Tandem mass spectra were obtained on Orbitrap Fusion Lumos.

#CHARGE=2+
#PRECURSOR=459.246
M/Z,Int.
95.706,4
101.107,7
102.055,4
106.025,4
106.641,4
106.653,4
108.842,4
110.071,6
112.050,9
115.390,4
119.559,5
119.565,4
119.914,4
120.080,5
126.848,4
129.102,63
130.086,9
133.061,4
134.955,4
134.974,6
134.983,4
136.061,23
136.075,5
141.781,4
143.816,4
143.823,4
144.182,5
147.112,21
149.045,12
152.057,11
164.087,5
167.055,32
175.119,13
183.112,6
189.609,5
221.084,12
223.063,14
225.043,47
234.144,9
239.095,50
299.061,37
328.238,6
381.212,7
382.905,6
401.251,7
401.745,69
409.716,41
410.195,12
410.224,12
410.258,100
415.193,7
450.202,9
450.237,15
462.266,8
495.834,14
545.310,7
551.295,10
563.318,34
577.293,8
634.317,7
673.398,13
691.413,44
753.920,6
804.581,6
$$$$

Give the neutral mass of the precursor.
916.477 Da [(m/z − 1.00728) × 2].

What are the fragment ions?
147.11,y1 +K
234.14,y2 +S
381.21,y3 +F
129.10,y1-H2O
130.09,y1-NH3
563.32,y5-H3PO4
691.41,y6-H3PO4
673.40,b6-H3PO4
101.11,a1
410.26,parent-H3PO4^2+
450.24,parent-H2O^2+
120.08,immonium F

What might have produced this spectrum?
{"KKLS[+79.9663]FSK": "very likely"}

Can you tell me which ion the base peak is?
Ion: parent-H3PO4^2+. m/z: 410.258. Corresponds to the whole peptide after loss of phosphoric acid.

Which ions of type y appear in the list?
y1, y2 and y3.